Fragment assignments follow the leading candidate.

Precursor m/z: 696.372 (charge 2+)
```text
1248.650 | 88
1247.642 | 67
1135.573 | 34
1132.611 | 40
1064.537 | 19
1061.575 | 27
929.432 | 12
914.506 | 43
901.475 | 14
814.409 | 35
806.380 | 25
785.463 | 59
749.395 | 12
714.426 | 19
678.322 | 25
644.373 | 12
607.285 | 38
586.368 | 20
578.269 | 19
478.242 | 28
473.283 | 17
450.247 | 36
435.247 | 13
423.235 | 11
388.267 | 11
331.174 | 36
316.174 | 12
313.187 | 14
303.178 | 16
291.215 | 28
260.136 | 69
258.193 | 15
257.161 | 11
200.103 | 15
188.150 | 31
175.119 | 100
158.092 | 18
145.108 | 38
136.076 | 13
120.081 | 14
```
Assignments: y1 at 175.119, y4 at 473.283, y5 at 586.368, y6 at 714.426, y7 at 785.463, y8 at 914.506, y9 at 1061.575, y10 at 1132.611, b1 at 260.136, b2 at 331.174, b3 at 478.242, b4 at 607.285, b5 at 678.322, b6 at 806.380, y1-NH3 at 158.092, y2-NH3 at 257.161, a2 at 303.178, a3 at 450.247, int(AQ) at 200.103, int(AQL) at 313.187, immonium F at 120.081, whole tag at 145.108
Top candidate: [iTRAQ4plex]-DAFEAQLAQVR
Posterior probability: 99%
Mods: an iTRAQ 4-plex tag on the N-terminus
Formula: C58[13C]3H98N17[15N]O19
Calculated mass: 1390.7327 Da
Share of listed intensity explained: 61%
Bond coverage: 8 of 10
Protein match: Cilia- and flagella-associated protein 157 (Cfap157, Q0VFX2)
Position in protein: 119-129
Organism: Mus musculus
Residues the ladder does not order: A8-V10

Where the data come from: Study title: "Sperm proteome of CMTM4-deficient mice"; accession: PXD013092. The sample was prepared from Mus musculus. Sample details: material: sperm; itraq mix: Cmtm4 knockout and wild type. Digestion was done with trypsin. Tandem mass spectra were obtained on Q Exactive.